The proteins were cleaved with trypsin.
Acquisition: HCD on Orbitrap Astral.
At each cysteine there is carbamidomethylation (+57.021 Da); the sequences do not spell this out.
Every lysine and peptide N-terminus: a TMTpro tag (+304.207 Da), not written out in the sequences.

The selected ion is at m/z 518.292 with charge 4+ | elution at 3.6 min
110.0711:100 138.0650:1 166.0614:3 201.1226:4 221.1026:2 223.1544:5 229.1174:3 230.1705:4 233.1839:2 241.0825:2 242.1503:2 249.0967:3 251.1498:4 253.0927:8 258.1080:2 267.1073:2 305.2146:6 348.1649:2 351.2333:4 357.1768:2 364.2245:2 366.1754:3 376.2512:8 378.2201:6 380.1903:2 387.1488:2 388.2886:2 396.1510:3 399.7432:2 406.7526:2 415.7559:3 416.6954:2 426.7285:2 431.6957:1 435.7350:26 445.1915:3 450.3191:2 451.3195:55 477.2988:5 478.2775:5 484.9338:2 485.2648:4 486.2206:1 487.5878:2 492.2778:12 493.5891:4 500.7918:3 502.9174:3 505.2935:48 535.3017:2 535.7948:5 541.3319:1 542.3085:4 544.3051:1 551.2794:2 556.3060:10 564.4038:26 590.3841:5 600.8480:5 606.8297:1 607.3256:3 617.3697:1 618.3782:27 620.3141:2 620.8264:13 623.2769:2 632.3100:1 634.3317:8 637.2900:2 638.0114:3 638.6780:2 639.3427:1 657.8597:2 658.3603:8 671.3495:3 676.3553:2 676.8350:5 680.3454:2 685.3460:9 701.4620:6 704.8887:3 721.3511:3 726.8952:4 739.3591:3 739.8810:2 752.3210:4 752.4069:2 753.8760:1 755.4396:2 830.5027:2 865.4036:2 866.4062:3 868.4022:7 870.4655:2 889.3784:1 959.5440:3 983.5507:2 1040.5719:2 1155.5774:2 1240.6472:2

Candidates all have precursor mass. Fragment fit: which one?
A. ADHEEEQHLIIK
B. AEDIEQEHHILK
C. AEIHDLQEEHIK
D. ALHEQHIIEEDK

C (AEIHDLQEEHIK). Matching b and y ions: 5 for A, 7 for B, 27 for C and 5 for D.

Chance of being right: 99%
Fragment assignments: 110.0711 H immonium, 201.1226 internal-DL-CO, 223.1544 internal-IH-CO, 229.1174 internal-DL, 242.1503 internal-LQ, 249.0967 internal-EH-H2O, 251.1498 internal-IH, 253.0927 internal-HD, 258.1080 internal-QE, 267.1073 internal-EH, 305.2146 tag ion, 351.2333 y3 2+, 357.1768 internal-DLQ, 366.1754 internal-IHD, 376.2512 b1, 378.2201 b4 2+, 380.1903 internal-EIH, 387.1488 internal-QEE, 396.1510 internal-EEH, 406.7526 y4-H2O 2+, 415.7559 y4 2+, 426.7285 b5-H2O 2+, 435.7350 b5 2+, 451.3195 y1, 477.2988 a2, 484.9338 y9 3+, 486.2206 internal-DLQE, 492.2778 b6 2+, 502.9174 b10 3+, 505.2935 b2, 535.3017 y6-H2O 2+, 535.7948 y6-NH3 2+, 544.3051 y6 2+, 556.3060 b7 2+, 564.4038 y2, 590.3841 a3, 600.8480 y7 2+, 618.3782 b3, 620.8264 b8 2+, 658.3603 y8 2+, 676.8350 b9-NH3 2+, 685.3460 b9 2+, 701.4620 y3, 726.8952 y9 2+, 753.8760 b10 2+, 755.4396 b4, 830.5027 y4, 870.4655 b5, 959.5440 y5, 983.5507 b6, 1240.6472 b8